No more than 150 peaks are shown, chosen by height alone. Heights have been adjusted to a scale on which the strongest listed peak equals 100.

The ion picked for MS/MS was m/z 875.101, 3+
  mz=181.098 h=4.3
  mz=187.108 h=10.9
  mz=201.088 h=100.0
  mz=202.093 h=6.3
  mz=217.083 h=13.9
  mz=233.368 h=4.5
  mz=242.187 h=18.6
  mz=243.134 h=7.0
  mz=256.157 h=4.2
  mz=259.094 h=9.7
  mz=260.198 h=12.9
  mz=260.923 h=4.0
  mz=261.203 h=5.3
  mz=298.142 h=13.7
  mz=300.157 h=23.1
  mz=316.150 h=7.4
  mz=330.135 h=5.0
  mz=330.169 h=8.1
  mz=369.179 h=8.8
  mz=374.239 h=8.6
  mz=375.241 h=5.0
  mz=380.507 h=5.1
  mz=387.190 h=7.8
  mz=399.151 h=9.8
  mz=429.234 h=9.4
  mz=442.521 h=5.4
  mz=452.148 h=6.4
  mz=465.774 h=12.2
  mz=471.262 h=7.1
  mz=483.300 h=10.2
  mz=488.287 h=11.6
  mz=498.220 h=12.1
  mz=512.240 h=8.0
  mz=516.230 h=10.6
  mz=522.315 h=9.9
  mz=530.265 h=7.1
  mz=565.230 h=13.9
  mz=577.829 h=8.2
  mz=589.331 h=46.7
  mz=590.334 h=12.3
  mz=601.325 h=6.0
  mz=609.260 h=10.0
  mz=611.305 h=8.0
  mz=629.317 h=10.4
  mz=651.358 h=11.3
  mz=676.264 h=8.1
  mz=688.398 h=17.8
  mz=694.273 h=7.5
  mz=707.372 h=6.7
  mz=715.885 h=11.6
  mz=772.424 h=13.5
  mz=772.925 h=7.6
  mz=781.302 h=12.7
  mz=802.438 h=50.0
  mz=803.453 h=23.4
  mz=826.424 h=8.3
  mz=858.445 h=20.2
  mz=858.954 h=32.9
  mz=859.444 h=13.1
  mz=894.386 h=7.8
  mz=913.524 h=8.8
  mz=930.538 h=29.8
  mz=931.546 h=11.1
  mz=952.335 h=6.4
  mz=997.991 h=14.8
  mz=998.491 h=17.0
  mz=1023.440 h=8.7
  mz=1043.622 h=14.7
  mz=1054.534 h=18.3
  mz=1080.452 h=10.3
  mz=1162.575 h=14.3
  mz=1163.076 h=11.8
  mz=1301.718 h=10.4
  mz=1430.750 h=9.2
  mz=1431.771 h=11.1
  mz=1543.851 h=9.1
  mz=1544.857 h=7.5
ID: AEVSELKC(triox)GDLEEELKNVTNNLK, probability 0.85 / something else, probability 0.15
Modified residues: trioxidation on C8; Intensity explained: 80%; Backbone bonds with an ion: 17 of 22; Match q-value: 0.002; From protein: Tropomyosin alpha-4 chain (TPM4, P67936); Residues: 147-169; Protein's organism: Homo sapiens; Order not shown by the fragments: A1-E2, K7-C8, G9-D10, L22-K23
Fragment assignments:
y(2)	260.198
y(3)	374.239
y(4)	488.287
y(5)	589.331
y(6)	688.398
y(7)	802.438
y(8)	930.538
y(8) 2+	465.774
y(9)	1043.622
y(9) 2+	522.315
y(11)	1301.718
y(11) 2+	651.358
y(12)	1430.750
y(12) 2+	715.885
y(13)	1543.851
y(13) 2+	772.424
y(15) 2+	858.445
y(17) 2+	997.991
y(18) 2+	1054.534
y(20) 2+	1162.575
b(2)	201.088
b(3)	300.157
b(4)	387.190
b(5)	516.230
b(6)	629.317
b(10)	1080.452
y(2)-H2O	242.187
y(4)-NH3	471.262
y(8)-NH3	913.524
y(10)-H2O 2+	577.829
y(12)-NH3 2+	707.372
b(4)-H2O	369.179
b(5)-H2O	498.220
b(6)-H2O	611.305
a(6)	601.325
internal VS	187.108
internal SE	217.083
internal EL	243.134
internal EE	259.094
internal EVS-H2O	298.142
internal EVS	316.150
internal SEL	330.169
internal VSEL	429.234
internal KC(triox)GD	452.148
b(2) isotope	202.093
y(2) isotope	261.203
y(5) isotope	590.334
y(13) 2+ isotope	772.925
y(15) 2+ isotope	858.954
y(8) isotope	931.546
y(17) 2+ isotope	998.491
y(20) 2+ isotope	1163.076
y(13) isotope	1544.857

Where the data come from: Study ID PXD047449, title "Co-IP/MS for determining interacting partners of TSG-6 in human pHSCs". The sample comes from Homo sapiens. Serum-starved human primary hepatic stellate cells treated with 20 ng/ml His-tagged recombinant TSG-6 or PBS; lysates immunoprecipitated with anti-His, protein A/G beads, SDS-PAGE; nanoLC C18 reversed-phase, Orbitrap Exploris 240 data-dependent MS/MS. For digestion, trypsin was used. Method used for fragmentation: HCD.